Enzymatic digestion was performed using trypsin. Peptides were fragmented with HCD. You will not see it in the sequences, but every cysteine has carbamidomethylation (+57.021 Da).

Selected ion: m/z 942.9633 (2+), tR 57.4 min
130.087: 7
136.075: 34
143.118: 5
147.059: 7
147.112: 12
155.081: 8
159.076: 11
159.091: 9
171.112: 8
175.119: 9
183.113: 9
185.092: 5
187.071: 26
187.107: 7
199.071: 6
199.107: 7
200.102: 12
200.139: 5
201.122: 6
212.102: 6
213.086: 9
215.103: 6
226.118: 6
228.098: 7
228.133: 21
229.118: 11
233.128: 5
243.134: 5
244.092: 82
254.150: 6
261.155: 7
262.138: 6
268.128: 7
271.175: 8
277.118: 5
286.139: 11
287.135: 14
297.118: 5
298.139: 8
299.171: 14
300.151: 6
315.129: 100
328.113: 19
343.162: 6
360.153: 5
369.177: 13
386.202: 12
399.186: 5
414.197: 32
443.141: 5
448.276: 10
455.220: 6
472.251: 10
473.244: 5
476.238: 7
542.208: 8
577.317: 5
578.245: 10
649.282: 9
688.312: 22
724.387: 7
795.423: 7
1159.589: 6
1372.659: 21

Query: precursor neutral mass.
From (m/z − 1.00728) × 2 we get 1883.912 Da.

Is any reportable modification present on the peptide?
The answer is no.

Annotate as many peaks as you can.
147.112 y1, 448.276 y4, 577.317 y5, 724.387 y6, 795.423 y7, 1372.659 y12, 187.071 b2, 244.092 b3, 315.129 b4, 414.197 b5, 130.087 y1-NH3, 297.118 b4-H2O, 159.076 a2, 287.135 a4, 386.202 a5, 143.118 internal AV-CO, 171.112 internal AV, 183.113 internal SI-H2O, 199.107 internal PT, 200.102 internal AGA, 201.122 internal SI, 228.133 internal GAV, 268.128 internal PTS-H2O, 277.118 internal FE, 286.139 internal PTS, 299.171 internal AGAV, 578.245 internal PTSYE, 649.282 internal PTSYEA, 136.075 immonium Y

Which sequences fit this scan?
DAGAVVPTSYEAFETSIK
Confidence: very strong, 99%